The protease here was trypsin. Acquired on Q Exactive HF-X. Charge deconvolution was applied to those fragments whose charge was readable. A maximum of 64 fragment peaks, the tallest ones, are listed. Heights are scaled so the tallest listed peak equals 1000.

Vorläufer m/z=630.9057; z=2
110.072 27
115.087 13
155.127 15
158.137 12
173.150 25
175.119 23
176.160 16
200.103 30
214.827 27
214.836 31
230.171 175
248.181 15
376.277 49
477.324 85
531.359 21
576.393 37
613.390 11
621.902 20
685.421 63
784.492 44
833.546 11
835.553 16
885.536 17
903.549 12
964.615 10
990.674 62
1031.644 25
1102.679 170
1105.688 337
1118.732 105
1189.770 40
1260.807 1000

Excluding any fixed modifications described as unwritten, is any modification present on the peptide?
Yes, a TMT 6/10/11-plex tag on K6 and a TMT 6/10/11-plex tag on K9.

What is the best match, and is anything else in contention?
AAGAGK(tmt)VTK(tmt)
Certainty: firm, 99%

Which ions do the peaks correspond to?
115.09 a2
200.10 b3
230.17 intact tag
376.28 y1
477.32 y2
531.36 y6^2
576.39 y3
621.90 precursor-H2O^2
685.42 b6
784.49 b7
885.54 b8
990.67 y5
1118.73 y7
1189.77 y8
1260.81 precursor

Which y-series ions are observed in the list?
y1, y2, y3, y5, y6, y7 and y8.

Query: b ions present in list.
b3, b6, b7 and b8.

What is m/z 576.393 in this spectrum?
m/z 576.393 represents y3, namely the last 3 residues (VTK), charge 1+.